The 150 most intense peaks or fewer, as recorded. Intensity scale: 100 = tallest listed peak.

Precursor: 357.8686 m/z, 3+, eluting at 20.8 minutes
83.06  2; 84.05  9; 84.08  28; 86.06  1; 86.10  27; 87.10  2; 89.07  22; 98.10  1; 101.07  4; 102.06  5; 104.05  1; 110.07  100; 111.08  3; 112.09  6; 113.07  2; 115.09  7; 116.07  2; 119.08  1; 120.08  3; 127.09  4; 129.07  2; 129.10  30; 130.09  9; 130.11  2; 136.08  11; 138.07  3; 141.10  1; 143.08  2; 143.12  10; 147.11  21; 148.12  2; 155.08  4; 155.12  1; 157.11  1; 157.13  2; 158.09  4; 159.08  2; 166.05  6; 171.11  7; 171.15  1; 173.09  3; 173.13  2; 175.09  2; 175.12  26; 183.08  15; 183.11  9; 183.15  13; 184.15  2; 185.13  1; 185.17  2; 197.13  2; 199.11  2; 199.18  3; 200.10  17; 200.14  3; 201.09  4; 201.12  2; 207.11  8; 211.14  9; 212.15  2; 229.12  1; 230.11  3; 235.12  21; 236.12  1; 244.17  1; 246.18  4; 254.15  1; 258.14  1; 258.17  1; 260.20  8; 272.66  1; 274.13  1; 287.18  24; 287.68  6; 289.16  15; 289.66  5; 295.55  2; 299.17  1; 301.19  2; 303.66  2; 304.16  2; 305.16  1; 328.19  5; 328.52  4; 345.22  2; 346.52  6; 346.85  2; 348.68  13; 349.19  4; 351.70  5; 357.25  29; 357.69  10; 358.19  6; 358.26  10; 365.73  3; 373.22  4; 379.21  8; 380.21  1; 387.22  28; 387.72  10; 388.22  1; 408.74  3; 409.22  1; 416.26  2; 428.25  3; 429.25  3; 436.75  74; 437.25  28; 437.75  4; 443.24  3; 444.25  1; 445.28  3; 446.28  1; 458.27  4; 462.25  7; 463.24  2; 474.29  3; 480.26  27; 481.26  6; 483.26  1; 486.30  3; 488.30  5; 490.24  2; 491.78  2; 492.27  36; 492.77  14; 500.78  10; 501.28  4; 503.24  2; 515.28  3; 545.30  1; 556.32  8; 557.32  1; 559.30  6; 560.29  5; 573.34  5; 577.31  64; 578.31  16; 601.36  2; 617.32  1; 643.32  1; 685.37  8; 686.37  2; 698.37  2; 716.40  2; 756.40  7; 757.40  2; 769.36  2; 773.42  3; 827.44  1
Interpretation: AQVAELRER, probability 0.99
Mods: none; Elemental formula: C44H78N16O15; Calculated mass: 1070.5833 Da; Intensity explained: 35%; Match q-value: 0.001; Observed mass: 1070.584 Da; Residues whose order the peaks leave open: L6-R7
Assignments: 175.12 (y1+); 304.16 (y2+); 287.18 (y4++); 351.70 (y5++); 773.42 (y6+); 387.22 (y6++); 436.75 (y7++); 500.78 (y8++); 200.10 (b2+); 299.17 (b3+); 157.11 (y1-H2O+); 158.09 (y1-NH3+); 443.24 (y3-NH3+); 556.32 (y4-NH3+); 685.37 (y5-NH3+); 756.40 (y6-NH3+); 492.27 (y8-NH3++); 183.08 (b2-NH3+); 84.05 (immonium E-H2O); 86.10 (immonium L/I); 101.07 (immonium Q); 102.06 (immonium E); 112.09 (immonium R-NH3); 87.10 (immonium L/I iso1); 287.68 (y4++ iso1); 305.16 (y2+ iso1); 387.72 (y6++ iso1); 388.22 (y6++ iso2); 437.25 (y7++ iso1); 437.75 (y7++ iso2); 492.77 (y8-NH3++ iso1); 501.28 (y8++ iso1); 686.37 (y5-NH3+ iso1); 757.40 (y6-NH3+ iso1)

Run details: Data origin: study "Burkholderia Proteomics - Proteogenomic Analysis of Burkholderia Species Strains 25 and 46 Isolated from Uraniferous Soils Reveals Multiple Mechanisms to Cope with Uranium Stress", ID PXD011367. The specimen is from Burkholderia sp. H5.7(2011). The proteins underwent trypsin digestion. These spectra were measured on Q Exactive.